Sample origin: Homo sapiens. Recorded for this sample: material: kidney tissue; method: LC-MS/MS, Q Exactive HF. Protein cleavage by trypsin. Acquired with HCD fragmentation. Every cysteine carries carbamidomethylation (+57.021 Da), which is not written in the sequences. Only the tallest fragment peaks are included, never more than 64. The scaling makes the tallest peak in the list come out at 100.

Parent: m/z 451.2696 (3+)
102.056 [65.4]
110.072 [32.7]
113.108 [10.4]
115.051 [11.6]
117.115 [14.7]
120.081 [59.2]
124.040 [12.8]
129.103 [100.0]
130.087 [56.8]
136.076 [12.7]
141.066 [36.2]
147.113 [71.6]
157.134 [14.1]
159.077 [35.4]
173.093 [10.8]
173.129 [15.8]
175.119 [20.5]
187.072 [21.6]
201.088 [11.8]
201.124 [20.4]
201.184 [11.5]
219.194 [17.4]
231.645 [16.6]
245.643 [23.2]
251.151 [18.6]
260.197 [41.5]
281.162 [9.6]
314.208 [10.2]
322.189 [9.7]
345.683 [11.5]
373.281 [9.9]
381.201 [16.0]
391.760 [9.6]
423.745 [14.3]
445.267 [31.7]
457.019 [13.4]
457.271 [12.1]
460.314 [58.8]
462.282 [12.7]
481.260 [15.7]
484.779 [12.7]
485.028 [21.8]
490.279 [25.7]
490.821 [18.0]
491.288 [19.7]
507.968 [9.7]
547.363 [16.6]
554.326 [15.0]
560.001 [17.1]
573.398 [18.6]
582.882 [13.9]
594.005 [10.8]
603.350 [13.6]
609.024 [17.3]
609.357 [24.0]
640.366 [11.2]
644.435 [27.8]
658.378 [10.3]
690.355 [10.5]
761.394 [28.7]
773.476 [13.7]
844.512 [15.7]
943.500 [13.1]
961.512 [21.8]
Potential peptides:
  EKLHAEAISLLK (confidence 99%)
PTMs: none
Formula: C61H106N16O18
Explained intensity: 60%
Bonds covered: 9 of 11
Source protein: Vacuolar protein sorting-associated protein 11 homolog (VPS11, Q9H270)
Residues: 644-655
Protein's organism: Homo sapiens
Measured neutral mass: 1350.787 Da
Identified fragments:
147.113,y1
260.197,y2
373.281,y3
460.314,y4
573.398,y5
644.435,y6
773.476,y7
844.512,y8
491.288,y9^2
603.350,b11^2
129.103,y1-18
130.087,y1-17
314.208,y6-17^2
490.279,b4-18
245.643,b4-18^2
281.162,b5-18^2
690.355,b6-18
345.683,b6-18^2
761.394,b7-18
381.201,b7-18^2
961.512,b9-18
481.260,b9-18^2
102.056,a1
445.267,parent-18^3
173.093,int(AE-28)
173.129,int(IS-28)
201.088,int(AE)
201.124,int(IS)
251.151,int(LH)
322.189,int(LHA)
110.072,imm(H)